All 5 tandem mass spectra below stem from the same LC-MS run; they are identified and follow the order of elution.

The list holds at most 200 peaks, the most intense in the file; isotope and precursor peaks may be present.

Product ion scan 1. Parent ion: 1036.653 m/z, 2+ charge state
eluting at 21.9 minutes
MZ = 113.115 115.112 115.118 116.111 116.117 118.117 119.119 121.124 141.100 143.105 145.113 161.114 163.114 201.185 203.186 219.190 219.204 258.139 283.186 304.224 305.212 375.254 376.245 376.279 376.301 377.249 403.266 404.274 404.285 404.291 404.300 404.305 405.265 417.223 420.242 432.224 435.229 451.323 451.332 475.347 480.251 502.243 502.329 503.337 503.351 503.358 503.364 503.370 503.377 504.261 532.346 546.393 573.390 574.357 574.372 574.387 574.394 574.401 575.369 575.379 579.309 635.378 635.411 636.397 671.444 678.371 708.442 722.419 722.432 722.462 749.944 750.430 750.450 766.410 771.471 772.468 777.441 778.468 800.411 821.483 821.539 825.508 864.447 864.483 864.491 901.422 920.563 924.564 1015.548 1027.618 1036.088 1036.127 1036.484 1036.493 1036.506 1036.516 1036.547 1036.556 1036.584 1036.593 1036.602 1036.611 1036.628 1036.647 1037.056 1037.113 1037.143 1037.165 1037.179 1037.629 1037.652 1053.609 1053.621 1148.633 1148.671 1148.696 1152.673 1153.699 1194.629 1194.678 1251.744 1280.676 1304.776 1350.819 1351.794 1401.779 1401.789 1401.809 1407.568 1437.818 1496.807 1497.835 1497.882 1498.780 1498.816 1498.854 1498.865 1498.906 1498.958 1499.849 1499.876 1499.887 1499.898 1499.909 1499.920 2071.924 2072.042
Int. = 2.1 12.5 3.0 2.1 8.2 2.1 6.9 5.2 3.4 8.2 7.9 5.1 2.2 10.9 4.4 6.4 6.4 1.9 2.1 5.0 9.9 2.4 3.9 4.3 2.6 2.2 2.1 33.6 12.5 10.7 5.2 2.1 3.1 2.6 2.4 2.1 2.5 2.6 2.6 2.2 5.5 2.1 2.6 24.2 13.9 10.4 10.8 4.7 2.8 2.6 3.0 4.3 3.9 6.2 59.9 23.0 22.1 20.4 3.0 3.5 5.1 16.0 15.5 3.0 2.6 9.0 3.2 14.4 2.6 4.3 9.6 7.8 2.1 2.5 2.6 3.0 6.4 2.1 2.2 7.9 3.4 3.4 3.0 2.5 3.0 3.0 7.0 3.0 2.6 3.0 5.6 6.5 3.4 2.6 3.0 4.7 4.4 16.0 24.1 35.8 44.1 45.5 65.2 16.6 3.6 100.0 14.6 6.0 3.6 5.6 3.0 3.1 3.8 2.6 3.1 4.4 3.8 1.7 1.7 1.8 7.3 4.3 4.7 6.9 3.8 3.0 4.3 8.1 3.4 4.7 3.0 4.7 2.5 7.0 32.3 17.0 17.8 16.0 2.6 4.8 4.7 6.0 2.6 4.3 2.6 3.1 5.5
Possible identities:
- (itraq8)-VVAPPGVEVVVSPSK(itraq8) (0.99)
Molecular formula: C81[13C]14H162N22[15N]2O26
Calculated monoisotopic mass: 2071.2503 Da
Share of listed intensity explained: 23%
Labelled peaks: 113.115 tag reporter, 115.112 tag reporter, 115.118 tag reporter, 116.111 tag reporter, 116.117 tag reporter, 118.117 tag reporter, 119.119 tag reporter, 305.212 cleaved tag, 376.279 a1, 404.285 b1, 451.323 y1, 475.347 a2, 503.351 b2, 546.393 a3, 574.387 b3, 579.309 int(PPGVEV), 635.411 y3, 671.444 b4, 722.432 y4, 749.944 y12++, 750.450 y12++ isotope, 825.508 b6, 920.563 y6, 924.564 b7, 1027.618 precursor-H2O++, 1036.628 precursor++, 1053.621 b8, 1148.671 y8, 1152.673 b9, 1251.744 b10, 1304.776 y10, 1350.819 b11, 1401.809 y11, 1498.865 y12

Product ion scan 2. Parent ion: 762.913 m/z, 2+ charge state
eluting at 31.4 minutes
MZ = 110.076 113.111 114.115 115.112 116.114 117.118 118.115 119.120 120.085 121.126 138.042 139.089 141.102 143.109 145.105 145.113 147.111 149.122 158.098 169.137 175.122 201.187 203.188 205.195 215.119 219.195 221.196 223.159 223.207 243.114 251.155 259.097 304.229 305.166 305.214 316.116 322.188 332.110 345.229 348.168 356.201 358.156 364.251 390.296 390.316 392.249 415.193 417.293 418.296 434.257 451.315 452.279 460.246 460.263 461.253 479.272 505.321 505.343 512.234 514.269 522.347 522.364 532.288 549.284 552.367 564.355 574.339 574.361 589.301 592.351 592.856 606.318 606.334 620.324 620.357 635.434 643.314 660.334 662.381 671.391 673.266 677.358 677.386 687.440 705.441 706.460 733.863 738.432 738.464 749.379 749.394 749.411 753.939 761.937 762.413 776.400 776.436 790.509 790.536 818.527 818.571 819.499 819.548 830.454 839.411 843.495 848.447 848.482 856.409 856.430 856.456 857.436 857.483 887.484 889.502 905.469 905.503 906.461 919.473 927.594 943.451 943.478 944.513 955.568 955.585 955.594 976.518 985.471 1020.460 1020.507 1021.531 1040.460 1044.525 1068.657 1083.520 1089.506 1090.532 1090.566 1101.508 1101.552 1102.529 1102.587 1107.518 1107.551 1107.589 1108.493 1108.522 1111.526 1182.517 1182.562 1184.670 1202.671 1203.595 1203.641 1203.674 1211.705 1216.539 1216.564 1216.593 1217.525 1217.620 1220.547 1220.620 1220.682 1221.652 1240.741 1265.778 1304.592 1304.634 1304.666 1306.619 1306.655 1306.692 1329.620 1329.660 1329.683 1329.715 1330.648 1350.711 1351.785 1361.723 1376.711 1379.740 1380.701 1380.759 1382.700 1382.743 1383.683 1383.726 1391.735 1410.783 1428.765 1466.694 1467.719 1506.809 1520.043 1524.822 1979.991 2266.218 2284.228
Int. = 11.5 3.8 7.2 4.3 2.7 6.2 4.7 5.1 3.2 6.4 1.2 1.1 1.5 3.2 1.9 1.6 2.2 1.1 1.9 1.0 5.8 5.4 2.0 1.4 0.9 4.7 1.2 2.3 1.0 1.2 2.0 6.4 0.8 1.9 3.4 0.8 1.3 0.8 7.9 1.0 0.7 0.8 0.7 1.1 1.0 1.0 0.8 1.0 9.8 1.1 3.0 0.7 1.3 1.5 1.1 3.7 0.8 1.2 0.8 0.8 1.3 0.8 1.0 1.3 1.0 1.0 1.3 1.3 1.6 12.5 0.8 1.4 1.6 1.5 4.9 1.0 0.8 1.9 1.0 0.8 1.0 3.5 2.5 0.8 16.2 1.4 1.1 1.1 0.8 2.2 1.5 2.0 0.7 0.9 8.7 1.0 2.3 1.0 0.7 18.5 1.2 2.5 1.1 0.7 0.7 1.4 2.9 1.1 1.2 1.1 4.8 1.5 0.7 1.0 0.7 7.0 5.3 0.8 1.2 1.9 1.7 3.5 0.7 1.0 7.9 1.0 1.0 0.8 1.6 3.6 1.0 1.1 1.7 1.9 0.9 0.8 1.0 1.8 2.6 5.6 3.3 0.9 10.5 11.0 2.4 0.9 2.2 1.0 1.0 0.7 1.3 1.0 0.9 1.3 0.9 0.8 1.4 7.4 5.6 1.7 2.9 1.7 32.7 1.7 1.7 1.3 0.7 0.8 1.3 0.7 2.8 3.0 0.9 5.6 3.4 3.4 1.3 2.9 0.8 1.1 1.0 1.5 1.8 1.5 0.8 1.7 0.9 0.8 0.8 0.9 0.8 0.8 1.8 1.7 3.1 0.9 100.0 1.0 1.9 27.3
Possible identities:
- (itraq8)-LSDEVAGNLFR (0.90)
Molecular formula: C60[13C]7H109N18[15N]O21
Calculated monoisotopic mass: 1523.8251 Da
Share of listed intensity explained: 35%
Labelled peaks: 113.111 tag reporter, 114.115 tag reporter, 115.112 tag reporter, 116.114 tag reporter, 117.118 tag reporter, 118.115 tag reporter, 119.120 tag reporter, 175.122 y1, 305.166 y2-NH3, 305.214 cleaved tag, 322.188 y2, 390.296 a1, 418.296 b1, 505.321 b2, 532.288 y4-NH3, 589.301 y5-NH3, 592.351 a3, 606.334 y5, 620.357 b3, 660.334 y6-NH3, 677.386 y6, 749.394 b4, 776.436 y7, 830.454 b5-H2O, 887.484 y8-H2O, 905.469 y8, 976.518 b7, 1020.507 y9, 1090.532 y10-NH3, 1090.566 b8, 1107.551 y10, 1203.641 b9, 1350.711 b10, 1524.822 precursor
Apparently also in the isolation window: (itraq8)-SSLLLHIDGTSPVAEDIGR (3+, m/z 762.08): 479.272 b2, 705.441 b4, 818.527 b5, 856.456 y8, 943.478 y9, 955.585 b6, 1044.525 y10, 1101.552 y11, 1329.660 y13

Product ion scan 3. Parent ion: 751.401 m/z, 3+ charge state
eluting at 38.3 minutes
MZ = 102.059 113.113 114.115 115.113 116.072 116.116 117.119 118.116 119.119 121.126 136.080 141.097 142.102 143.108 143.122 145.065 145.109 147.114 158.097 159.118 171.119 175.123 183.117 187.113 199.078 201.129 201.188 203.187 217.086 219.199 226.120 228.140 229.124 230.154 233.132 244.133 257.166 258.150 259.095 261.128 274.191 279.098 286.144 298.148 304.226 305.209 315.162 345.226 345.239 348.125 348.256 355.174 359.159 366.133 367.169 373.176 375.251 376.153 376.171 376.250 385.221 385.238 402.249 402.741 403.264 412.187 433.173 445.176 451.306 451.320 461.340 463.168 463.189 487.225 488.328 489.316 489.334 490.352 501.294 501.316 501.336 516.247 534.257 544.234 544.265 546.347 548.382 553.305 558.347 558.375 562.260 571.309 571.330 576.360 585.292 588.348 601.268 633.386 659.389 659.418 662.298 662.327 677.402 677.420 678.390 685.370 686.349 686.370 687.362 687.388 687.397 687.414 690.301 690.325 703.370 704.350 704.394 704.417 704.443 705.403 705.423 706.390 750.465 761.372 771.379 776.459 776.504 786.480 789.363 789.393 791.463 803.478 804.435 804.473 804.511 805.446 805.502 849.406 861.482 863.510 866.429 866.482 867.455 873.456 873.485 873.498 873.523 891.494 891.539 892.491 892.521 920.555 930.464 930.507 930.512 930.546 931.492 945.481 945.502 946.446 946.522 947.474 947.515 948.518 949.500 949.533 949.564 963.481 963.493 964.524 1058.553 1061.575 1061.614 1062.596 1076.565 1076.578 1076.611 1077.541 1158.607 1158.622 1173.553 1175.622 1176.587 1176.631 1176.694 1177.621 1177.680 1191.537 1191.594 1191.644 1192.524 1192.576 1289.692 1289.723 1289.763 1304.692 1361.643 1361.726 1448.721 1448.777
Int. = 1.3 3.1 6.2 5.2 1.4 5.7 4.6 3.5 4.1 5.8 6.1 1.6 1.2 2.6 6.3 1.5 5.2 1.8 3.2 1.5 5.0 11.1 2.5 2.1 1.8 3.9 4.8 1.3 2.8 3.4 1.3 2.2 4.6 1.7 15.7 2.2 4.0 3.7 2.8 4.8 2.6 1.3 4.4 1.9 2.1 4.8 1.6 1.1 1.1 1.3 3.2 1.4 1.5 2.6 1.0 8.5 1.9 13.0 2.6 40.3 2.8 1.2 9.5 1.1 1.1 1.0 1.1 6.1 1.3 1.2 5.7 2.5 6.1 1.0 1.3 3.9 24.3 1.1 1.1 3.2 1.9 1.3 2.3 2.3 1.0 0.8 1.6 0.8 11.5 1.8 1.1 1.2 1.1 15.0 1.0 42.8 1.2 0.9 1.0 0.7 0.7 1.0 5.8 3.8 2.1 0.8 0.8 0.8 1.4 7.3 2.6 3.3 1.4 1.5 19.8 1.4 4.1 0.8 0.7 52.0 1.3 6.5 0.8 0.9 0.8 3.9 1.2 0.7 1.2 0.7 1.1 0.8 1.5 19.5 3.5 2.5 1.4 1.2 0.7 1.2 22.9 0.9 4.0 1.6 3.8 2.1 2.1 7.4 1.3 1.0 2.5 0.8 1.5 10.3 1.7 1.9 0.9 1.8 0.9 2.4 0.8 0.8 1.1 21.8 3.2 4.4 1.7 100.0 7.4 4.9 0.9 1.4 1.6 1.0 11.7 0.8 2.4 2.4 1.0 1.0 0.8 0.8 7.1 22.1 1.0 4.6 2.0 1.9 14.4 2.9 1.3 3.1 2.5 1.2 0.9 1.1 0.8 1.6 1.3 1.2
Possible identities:
- (itraq8)-ALSEVSGIDLPYDSVGAVR (0.99)
Molecular formula: C92[13C]7H162N25[15N]O33
Calculated monoisotopic mass: 2251.2003 Da
Share of listed intensity explained: 48%
Species: Arachis hypogaea
Labelled peaks: 113.113 tag reporter, 114.115 tag reporter, 115.113 tag reporter, 116.116 tag reporter, 117.119 tag reporter, 118.116 tag reporter, 119.119 tag reporter, 257.166 y2-NH3, 274.191 y2, 279.098 int(YD), 305.209 cleaved tag, 345.226 y3, 348.256 a1, 376.250 b1, 385.221 y4-NH3, 402.249 y4, 461.340 a2, 489.334 b2, 501.316 y5, 558.347 b3-H2O, 571.309 y6-NH3, 576.360 b3, 588.348 y6, 685.370 y7-H2O, 686.349 y7-NH3, 687.397 b4-H2O, 703.370 y7, 705.403 b4, 804.473 b5, 849.406 y8-NH3, 863.510 a6, 866.429 y8, 873.498 b6-H2O, 891.494 b6, 892.491 b6 isotope, 930.464 y18-NH3++, 930.512 b7-H2O, 945.481 y9-H2O, 946.446 y9-NH3, 948.518 b7, 963.493 y9, 1058.553 y10-H2O, 1061.614 b8, 1076.565 y10, 1158.622 b9-H2O, 1176.631 b9, 1191.594 y11, 1289.723 b10, 1304.692 y12, 1361.726 y13, 1448.721 y14

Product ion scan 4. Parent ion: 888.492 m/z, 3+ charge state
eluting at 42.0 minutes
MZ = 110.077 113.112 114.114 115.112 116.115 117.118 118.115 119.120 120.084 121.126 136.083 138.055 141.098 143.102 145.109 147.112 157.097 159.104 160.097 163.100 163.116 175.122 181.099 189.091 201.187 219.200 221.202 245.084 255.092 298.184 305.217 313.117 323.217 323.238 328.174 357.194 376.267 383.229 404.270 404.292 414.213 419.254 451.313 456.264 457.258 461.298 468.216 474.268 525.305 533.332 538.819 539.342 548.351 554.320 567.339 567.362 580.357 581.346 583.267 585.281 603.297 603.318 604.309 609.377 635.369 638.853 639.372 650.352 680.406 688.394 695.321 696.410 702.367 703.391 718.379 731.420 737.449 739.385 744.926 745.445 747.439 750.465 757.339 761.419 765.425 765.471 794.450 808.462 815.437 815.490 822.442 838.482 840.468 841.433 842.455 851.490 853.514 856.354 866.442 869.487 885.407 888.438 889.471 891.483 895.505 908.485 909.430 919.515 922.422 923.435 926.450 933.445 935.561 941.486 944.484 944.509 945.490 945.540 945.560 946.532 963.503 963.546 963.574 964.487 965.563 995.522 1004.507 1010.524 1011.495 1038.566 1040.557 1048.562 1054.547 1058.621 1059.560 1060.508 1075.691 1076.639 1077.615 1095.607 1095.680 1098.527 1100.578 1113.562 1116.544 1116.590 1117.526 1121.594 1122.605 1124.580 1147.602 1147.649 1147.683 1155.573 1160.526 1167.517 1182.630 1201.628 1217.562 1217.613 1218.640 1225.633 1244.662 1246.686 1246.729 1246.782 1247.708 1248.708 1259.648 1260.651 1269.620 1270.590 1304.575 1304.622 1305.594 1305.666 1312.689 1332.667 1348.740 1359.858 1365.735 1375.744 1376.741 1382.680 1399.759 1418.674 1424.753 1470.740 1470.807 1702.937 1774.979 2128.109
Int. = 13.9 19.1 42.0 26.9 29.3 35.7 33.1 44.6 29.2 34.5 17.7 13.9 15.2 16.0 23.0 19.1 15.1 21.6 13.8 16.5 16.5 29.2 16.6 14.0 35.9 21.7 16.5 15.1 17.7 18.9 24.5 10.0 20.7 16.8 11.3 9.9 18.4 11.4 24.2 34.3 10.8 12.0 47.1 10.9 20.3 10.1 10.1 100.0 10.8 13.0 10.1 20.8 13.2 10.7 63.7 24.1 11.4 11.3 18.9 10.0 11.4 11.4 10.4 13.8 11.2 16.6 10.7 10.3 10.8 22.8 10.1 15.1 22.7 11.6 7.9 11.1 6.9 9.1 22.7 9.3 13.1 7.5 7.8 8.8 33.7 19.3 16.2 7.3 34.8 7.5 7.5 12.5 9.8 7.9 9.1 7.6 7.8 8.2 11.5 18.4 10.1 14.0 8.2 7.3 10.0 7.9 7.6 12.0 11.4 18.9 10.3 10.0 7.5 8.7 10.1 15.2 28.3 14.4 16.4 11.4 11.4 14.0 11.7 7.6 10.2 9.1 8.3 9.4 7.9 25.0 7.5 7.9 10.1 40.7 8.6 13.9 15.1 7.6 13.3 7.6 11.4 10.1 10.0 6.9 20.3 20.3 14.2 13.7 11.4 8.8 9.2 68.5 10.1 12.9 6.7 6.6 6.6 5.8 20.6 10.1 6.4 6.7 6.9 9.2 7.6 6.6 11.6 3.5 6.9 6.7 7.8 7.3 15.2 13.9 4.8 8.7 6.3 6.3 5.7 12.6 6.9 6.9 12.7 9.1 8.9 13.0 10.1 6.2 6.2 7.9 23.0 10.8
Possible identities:
- (itraq8)-VYPTPTIAVLSTGDELVEPTTR (0.90)
Molecular formula: C112[13C]7H195N28[15N]O39
Calculated monoisotopic mass: 2662.4372 Da
Share of listed intensity explained: 27%
Labelled peaks: 113.112 tag reporter, 114.114 tag reporter, 115.112 tag reporter, 116.115 tag reporter, 117.118 tag reporter, 118.115 tag reporter, 119.120 tag reporter, 175.122 y1, 383.229 int(PTIA), 456.264 y4-H2O, 474.268 y4, 539.342 a2, 567.339 b2, 603.318 y5, 702.367 y6, 747.439 b4-H2O, 842.455 y16-NH3++, 941.486 y18-NH3++, 944.509 y8, 945.540 b6-H2O, 963.546 b6, 1040.557 y20-NH3++, 1058.621 b7-H2O, 1076.639 b7, 1098.527 y10-H2O, 1116.544 y10, 1121.594 y21-H2O++, 1147.649 b8, 1217.613 y11, 1246.729 b9, 1304.622 y12

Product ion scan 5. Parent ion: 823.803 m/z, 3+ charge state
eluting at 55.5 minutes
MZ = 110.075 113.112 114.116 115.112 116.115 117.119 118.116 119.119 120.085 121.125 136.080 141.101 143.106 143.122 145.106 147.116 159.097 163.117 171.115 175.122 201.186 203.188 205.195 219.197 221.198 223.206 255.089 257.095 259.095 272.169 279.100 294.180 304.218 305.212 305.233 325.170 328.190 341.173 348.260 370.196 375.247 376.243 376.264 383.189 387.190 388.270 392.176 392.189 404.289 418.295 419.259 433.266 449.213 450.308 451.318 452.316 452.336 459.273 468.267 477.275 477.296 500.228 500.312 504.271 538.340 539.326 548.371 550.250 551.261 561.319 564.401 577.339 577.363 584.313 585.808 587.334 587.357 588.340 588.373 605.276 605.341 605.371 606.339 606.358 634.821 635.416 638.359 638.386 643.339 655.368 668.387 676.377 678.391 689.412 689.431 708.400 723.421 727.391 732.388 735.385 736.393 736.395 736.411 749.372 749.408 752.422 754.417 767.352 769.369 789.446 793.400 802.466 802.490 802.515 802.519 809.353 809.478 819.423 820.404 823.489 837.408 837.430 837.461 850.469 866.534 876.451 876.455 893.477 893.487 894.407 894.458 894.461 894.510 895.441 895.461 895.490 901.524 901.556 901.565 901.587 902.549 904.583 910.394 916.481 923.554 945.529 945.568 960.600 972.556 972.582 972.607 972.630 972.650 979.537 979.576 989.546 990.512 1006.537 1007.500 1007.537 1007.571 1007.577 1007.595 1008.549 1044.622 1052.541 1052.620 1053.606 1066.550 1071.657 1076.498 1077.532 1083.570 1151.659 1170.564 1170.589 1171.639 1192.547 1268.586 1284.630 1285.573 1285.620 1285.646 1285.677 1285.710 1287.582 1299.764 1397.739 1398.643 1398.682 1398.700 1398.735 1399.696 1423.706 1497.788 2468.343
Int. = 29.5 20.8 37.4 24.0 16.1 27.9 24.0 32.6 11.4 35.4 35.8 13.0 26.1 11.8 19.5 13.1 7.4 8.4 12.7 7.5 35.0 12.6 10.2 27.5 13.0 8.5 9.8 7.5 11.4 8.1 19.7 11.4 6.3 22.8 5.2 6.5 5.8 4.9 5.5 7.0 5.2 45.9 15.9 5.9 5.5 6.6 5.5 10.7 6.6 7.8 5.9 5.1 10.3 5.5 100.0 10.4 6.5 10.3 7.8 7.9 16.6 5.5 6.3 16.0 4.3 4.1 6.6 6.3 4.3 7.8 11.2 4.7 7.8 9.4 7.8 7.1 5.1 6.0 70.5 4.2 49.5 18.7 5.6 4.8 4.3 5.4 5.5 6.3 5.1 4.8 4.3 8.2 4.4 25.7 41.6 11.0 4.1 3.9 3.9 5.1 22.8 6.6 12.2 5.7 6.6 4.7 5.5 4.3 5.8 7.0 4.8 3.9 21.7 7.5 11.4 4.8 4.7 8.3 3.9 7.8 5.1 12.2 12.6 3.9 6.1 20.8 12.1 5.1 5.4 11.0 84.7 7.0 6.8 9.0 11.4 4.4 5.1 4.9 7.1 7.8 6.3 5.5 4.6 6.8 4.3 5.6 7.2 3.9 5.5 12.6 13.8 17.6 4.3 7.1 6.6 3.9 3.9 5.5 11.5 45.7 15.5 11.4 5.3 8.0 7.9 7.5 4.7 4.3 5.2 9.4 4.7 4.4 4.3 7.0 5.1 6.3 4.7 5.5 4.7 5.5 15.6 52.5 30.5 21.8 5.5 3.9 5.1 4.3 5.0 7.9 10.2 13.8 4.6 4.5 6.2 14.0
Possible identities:
- (itraq8)-ATQMTGIYDLVAVLTHK(itraq8) (0.99)
Molecular formula: C97[13C]14H185N27[15N]2O31S
Calculated monoisotopic mass: 2468.3922 Da
Share of listed intensity explained: 31%
Labelled peaks: 113.112 tag reporter, 114.116 tag reporter, 115.112 tag reporter, 116.115 tag reporter, 117.119 tag reporter, 118.116 tag reporter, 119.119 tag reporter, 305.212 cleaved tag, 348.260 a1, 376.243 b1, 451.318 y1, 477.296 b2, 577.363 a3, 587.334 b3-H2O, 588.373 y2, 689.431 y3, 708.400 a4, 723.421 y10-NH3++, 736.395 b4, 802.515 y4, 819.423 b5-H2O, 820.404 b5-NH3, 837.430 b5, 876.455 b6-H2O, 894.461 b6, 901.587 y5, 972.607 y6, 989.546 b7-H2O, 990.512 b7-NH3, 1007.537 b7, 1170.589 b8, 1268.586 b9-NH3, 1285.646 b9, 1398.735 b10, 1497.788 b11

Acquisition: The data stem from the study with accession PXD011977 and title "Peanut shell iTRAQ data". The origin of the sample is Arachis hypogaea. Sample details: run type: fraction series; material: shell; extract: high-pH reversed-phase peptide fraction; itraq channels: mixed treatment conditions. The digestion used trypsin. Acquisition was done on TripleTOF 5600.